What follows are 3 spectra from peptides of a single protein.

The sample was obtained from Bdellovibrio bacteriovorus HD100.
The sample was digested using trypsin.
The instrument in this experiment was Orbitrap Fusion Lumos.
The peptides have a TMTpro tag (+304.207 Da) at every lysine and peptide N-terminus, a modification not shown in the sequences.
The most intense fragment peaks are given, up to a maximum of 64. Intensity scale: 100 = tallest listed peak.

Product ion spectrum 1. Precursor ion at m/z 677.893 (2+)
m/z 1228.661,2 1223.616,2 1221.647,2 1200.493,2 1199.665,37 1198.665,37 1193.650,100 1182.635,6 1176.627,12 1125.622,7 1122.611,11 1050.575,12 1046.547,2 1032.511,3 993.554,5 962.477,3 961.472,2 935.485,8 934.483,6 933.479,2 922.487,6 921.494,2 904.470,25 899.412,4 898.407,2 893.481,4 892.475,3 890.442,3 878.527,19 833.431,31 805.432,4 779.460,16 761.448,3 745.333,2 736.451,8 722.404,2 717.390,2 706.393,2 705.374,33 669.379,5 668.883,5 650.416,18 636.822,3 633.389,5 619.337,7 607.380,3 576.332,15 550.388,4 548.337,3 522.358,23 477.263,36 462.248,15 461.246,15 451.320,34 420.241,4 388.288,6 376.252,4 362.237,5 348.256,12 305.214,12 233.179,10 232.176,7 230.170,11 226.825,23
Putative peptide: GDVEQAK
ID confidence: 99%
Lower-ranked matches: -
What each peak is:
  477.263 b2
  451.320 y1
  705.374 b4
  833.431 b5
  904.470 b6
  522.358 y2
  878.527 y5
  650.416 y3
  779.460 y4
  576.332 b3
  305.214 cleaved tag
  362.237 b1
  669.379 precursor-NH3^2
  993.554 y6
  668.883 precursor-H2O^2
  633.389 y3-NH3
  548.337 a3
  761.448 y4-H2O

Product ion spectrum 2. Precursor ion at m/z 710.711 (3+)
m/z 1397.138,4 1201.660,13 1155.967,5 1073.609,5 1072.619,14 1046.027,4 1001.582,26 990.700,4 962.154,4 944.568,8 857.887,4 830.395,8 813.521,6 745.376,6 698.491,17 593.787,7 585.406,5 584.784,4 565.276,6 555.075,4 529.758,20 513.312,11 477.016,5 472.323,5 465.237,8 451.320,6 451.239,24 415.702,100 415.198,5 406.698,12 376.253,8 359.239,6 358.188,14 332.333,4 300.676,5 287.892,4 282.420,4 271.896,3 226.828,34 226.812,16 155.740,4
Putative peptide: AHSDDVEAGMDLILIAR
ID confidence: 99%
Lower-ranked matches: -
What each peak is:
  415.702 b5^2
  1001.582 y9
  529.758 b7^2
  698.491 y6
  358.188 b4^2
  1072.619 y10
  1201.660 y11
  406.698 b5-H2O^2
  513.312 b2
  830.395 b5
  944.568 y8
  376.253 b1
  465.237 b6^2
  593.787 b9^2
  813.521 y7
  565.276 b8^2
  359.239 y3
  585.406 y5
  472.323 y4
  300.676 b3^2
  584.784 b9-H2O^2

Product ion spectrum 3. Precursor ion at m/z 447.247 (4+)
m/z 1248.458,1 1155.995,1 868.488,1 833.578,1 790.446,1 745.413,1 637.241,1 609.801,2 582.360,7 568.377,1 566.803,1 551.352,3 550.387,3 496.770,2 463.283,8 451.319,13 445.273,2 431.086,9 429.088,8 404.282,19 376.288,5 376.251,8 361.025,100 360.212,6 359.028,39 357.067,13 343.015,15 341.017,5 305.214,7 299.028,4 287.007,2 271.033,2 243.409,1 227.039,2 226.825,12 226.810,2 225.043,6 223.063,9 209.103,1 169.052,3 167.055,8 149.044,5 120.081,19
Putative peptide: VFQDAMAHMK
ID confidence: 99%
Lower-ranked matches: -
What each peak is:
  404.282 b1
  120.081 imm. F
  451.319 y1
  582.360 y2
  305.214 cleaved tag
  360.212 y3^2
  376.288 a1
  551.352 b2
  496.770 y6^2
  609.801 y8-NH3^2

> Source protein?
Phosphate-specific transport system accessory protein PhoU (phoU, Q6MP49).

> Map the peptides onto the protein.
GDVEQAK (144-150), VFQDAMAHMK (166-175), AHSDDVEAGMDLILIAR (176-192).

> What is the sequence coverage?
They account for 34 of the protein's 224 residues (15%).